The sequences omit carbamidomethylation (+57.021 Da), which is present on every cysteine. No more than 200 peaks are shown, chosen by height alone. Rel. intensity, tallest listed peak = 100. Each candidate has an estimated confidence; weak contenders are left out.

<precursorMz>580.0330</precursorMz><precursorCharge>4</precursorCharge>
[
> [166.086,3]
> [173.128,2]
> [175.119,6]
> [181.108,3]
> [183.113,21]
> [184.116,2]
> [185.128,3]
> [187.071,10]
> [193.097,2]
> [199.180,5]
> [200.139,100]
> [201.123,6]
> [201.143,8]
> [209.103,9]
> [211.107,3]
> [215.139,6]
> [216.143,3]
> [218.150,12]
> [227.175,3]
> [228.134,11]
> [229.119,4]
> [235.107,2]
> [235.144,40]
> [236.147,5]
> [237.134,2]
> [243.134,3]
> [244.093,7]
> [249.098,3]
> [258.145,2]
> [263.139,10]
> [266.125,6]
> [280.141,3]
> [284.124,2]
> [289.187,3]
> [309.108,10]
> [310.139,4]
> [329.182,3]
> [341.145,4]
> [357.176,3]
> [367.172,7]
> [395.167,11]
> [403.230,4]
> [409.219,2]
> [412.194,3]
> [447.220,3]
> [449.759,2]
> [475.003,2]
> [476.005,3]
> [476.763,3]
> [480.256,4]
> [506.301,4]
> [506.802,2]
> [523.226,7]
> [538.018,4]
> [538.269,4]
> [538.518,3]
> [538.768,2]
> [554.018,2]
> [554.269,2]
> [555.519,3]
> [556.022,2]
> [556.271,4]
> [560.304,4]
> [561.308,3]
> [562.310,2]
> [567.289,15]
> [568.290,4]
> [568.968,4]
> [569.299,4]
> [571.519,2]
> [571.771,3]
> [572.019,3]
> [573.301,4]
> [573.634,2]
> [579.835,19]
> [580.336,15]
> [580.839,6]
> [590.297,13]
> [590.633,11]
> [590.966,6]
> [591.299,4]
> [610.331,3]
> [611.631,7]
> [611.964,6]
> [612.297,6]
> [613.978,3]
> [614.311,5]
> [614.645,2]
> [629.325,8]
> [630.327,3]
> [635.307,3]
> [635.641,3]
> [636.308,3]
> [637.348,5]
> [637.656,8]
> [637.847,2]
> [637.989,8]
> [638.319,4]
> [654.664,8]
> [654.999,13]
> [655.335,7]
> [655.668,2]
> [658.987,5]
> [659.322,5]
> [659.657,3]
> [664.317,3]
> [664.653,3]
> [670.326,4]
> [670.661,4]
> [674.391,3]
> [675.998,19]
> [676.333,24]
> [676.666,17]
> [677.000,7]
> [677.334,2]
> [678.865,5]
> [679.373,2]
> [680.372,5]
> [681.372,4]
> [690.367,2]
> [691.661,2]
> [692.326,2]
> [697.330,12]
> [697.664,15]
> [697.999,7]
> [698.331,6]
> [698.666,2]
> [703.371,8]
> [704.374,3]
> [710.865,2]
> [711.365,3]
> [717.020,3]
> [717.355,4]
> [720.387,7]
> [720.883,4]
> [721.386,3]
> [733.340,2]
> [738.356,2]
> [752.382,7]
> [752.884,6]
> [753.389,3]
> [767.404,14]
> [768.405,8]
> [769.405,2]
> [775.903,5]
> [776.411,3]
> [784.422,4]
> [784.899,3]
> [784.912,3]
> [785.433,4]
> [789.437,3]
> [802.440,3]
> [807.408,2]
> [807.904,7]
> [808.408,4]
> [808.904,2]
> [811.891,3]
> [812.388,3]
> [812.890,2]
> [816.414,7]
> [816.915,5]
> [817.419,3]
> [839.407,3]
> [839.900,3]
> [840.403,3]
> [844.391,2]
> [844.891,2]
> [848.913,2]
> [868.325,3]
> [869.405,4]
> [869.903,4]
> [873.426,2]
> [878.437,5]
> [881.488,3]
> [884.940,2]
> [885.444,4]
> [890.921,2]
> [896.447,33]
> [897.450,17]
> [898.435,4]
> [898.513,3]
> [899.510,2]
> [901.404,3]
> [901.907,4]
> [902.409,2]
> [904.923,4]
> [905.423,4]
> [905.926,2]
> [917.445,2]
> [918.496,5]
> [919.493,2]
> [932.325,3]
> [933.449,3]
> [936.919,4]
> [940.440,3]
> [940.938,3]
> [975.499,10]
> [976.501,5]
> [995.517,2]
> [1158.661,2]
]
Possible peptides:
1) NIDAAHQM[+15.9949]M[+15.9949]DFLLRPENAAK | 0.99
Modified residues: oxidation on M8 and oxidation on M9 | Share of listed intensity explained: 27% | Bond coverage: 13 of 19 | Source protein: Putrescine-binding periplasmic protein (potD, B6ELV1) | Protein positions: 266-285 | Species: Aliivibrio salmonicida | Precursor neutral mass: 2316.103 Da
Interpreted peaks: 200.14: a2, 201.12: y2-NH3, 201.14: a2 isotope, 211.11: b2-NH3, 218.15: y2, 228.13: b2, 280.14: internal-AAH, 289.19: y3, 341.15: internal-PEN, 395.17: internal-DAAH, 403.23: y4, 449.76: y8²⁺, 506.30: y9²⁺, 506.80: y9²⁺ isotope, 523.23: internal-M[+15.9949]DFL, 611.63: y15³⁺, 611.96: y15³⁺ isotope, 612.30: y15³⁺ 2nd isotope, 629.33: y6, 630.33: y6 isotope, 635.31: y16³⁺, 635.64: y16³⁺ isotope, 637.35: y11²⁺, 637.85: y11²⁺ isotope, 658.99: y17³⁺, 659.32: y17³⁺ isotope, 659.66: y17³⁺ 2nd isotope, 678.87: y12-CH4SO²⁺, 679.37: y12-CH4SO²⁺ isotope, 697.33: y18³⁺, 697.66: y18³⁺ isotope, 698.00: y18³⁺ 2nd isotope, 698.33: y18³⁺ 3rd isotope, 710.87: y12²⁺, 711.37: y12²⁺ isotope, 839.41: y14-H2O²⁺, 881.49: y8-NH3, 898.51: y8, 899.51: y8 isotope, 1158.66: y10
Probable second peptide in the scan: AGDLVIDNSVR [z=2] - 175.12: y1, 244.09: b3, 357.18: b4, 703.37: y6, 802.44: y7

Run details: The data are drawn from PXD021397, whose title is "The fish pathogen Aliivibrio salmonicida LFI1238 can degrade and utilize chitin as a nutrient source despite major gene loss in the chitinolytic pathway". The sample originates from Aliivibrio salmonicida LFI1238. Sample conditions: strain: LFI1238; medium: minimal medium with 1% beta-chitin as sole carbon source; time: mid-exponential phase. Proteolytic enzyme: trypsin. Note that the data were acquired on Q Exactive with HCD fragmentation.